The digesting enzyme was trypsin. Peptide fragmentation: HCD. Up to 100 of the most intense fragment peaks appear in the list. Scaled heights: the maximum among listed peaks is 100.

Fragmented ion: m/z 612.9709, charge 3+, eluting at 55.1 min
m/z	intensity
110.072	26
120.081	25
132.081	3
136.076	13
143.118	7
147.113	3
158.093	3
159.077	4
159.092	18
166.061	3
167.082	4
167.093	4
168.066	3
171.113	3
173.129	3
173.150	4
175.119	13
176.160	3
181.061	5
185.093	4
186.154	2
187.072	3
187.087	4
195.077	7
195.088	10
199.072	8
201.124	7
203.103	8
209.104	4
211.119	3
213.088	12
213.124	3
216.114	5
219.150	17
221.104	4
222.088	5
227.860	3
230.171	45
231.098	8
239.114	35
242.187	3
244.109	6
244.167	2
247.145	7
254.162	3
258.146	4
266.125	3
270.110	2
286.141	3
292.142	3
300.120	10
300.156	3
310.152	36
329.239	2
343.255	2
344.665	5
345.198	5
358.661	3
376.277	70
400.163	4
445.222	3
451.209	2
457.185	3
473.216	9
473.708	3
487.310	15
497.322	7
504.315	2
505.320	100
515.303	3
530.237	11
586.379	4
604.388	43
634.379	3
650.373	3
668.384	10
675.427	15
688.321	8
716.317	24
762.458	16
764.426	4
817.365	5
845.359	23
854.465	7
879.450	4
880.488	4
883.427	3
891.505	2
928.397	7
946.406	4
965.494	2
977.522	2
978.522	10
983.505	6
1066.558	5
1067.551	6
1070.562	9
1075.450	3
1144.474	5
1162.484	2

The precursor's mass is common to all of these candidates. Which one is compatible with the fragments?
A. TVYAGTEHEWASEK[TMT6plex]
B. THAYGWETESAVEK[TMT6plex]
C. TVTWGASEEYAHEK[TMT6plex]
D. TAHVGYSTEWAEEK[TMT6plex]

Answer: B
Matched fragment ions of the b and y series: 4 for A, 17 for B, 3 for C and 4 for D.

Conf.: 0.99
Peak assignments:
110.07	imm H
136.08	imm Y
143.12	int. AV-CO
159.08	int. SA
159.09	imm W
171.11	int. AV
203.10	int. ET-CO
209.10	int. HA
211.12	a(2)
213.09	int. ET-H2O
216.11	int. GW-CO
221.10	b(2)-H2O
230.17	whole tag
231.10	int. ET
239.11	b(2)
244.11	int. GW
258.15	int. SAV
292.14	b(3)-H2O
300.16	int. AVE
310.15	b(3)
358.66	b(6)^2
376.28	y(1)
445.22	a(4)
473.22	b(4)
473.71	b(8)^2
487.31	y(2)-H2O
505.32	y(2)
530.24	b(5)
586.38	y(3)-H2O
604.39	y(3)
675.43	y(4)
688.32	a(6)
716.32	b(6)
762.46	y(5)
817.37	a(7)
845.36	b(7)
891.51	y(6)
928.40	b(8)-H2O
946.41	b(8)
1075.45	b(9)
1144.47	b(10)-H2O
1162.48	b(10)